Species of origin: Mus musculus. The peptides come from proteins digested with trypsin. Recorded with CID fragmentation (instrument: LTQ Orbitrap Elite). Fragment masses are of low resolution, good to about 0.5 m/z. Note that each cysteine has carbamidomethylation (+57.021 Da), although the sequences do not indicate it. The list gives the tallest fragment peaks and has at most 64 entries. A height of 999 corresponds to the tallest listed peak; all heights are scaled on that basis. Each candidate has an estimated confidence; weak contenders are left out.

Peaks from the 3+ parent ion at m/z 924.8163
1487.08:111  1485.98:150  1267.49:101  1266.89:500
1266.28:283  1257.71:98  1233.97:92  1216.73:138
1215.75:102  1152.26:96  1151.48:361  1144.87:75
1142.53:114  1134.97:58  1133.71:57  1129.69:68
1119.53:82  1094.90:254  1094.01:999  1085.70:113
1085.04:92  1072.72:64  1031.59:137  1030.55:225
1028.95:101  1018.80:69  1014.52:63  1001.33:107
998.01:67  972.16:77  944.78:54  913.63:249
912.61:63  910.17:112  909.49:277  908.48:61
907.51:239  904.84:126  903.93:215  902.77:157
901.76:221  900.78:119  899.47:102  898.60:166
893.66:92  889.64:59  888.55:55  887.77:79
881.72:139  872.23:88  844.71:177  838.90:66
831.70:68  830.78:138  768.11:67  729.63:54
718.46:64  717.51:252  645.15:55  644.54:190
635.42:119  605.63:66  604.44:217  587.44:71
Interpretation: LQTEN(deam)GELSRQLDEKEALISQLTR - possible or LQTENGELSRQ(deam)LDEKEALISQLTR - unlikely or LQTENGELSR(cit)QLDEKEALISQLTR - unlikely
Precursor neutral mass: 2771.427 Da
Annotation under the best match:
1487.08:111(b_13+i)  1485.98:150(b_13)  1267.49:101(?)  1266.89:500(?)
1266.28:283(y_22^2)  1257.71:98(b_11)  1233.97:92(?)  1216.73:138(?)
1215.75:102(y_21^2)  1152.26:96(?)  1151.48:361(y_20^2)  1144.87:75(?)
1142.53:114(?)  1134.97:58(?)  1133.71:57(?)  1129.69:68(b_10)
1119.53:82(?)  1094.90:254(?)  1094.01:999(y_19^2)  1085.70:113(?)
1085.04:92(?)  1072.72:64(?)  1031.59:137(y_9+i)  1030.55:225(y_9)
1028.95:101(b_18^2)  1018.80:69(?)  1014.52:63(?)  1001.33:107(?)
998.01:67(?)  972.16:77(b_17^2)  944.78:54(?)  913.63:249(?)
912.61:63(?)  910.17:112(?)  909.49:277(?)  908.48:61(?)
907.51:239(?)  904.84:126(?)  903.93:215(?)  902.77:157(y_8+i)
901.76:221(y_8)  900.78:119(y_15^2)  899.47:102(?)  898.60:166(?)
893.66:92(?)  889.64:59(?)  888.55:55(?)  887.77:79(?)
881.72:139(?)  872.23:88(b_15^2)  844.71:177(?)  838.90:66(?)
831.70:68(y_7+i)  830.78:138(y_7)  768.11:67(y_20^3)  729.63:54(?)
718.46:64(y_6+i)  717.51:252(y_6)  645.15:55(?)  644.54:190(b_6)
635.42:119(?)  605.63:66(y_5+i)  604.44:217(y_5)  587.44:71(b_5)